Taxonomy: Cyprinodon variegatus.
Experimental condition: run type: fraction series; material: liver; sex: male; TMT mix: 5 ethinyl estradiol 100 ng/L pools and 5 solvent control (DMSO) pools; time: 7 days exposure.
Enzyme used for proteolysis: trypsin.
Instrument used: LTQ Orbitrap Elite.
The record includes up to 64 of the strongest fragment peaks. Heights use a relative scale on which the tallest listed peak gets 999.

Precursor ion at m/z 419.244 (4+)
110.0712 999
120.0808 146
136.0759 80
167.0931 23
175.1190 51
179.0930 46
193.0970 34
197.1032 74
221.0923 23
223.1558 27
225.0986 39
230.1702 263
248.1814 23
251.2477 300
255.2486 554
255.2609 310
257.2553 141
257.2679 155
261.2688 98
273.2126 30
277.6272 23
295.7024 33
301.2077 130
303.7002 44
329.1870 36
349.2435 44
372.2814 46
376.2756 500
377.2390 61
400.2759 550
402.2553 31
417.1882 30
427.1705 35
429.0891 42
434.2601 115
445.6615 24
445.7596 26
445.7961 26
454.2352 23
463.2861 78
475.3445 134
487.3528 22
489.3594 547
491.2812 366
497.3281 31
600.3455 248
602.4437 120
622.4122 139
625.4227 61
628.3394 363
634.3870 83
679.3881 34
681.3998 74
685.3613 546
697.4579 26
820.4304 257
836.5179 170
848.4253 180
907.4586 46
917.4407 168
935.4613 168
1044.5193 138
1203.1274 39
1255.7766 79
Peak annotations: 376.2756 y1, 489.3594 y2, 602.4437 y3, 377.2390 b1, 434.2601 b2, 491.2812 b3, 628.3394 b4, 685.3613 b5, 848.4253 b6, 935.4613 b7, 917.4407 b7-H2O, 349.2435 a1, 463.2861 a3, 600.3455 a4, 820.4304 a6, 907.4586 a7, 193.0970 GY-CO internal, 197.1032 SH-CO internal, 221.0923 GY internal, 225.0986 SH internal, 110.0712 imm H, 120.0808 imm F, 136.0759 imm Y, 230.1702 whole tag
Interpretation: [+229.1629]-FGGHGYSHILK[+229.1629]
Conf.: 99%
Modifications: a TMT 6/10/11-plex tag on the N-terminus and a TMT 6/10/11-plex tag on K11; Elemental formula: C73[13C]8H122N18[15N]2O18; Calculated monoisotopic mass: 1672.9455 Da; Intensity explained: 58%; Source protein: N-acetyltaurine hydrolase (A0A3Q2EGX4); Taxon: Cyprinodon variegatus; Residues the ladder does not order: none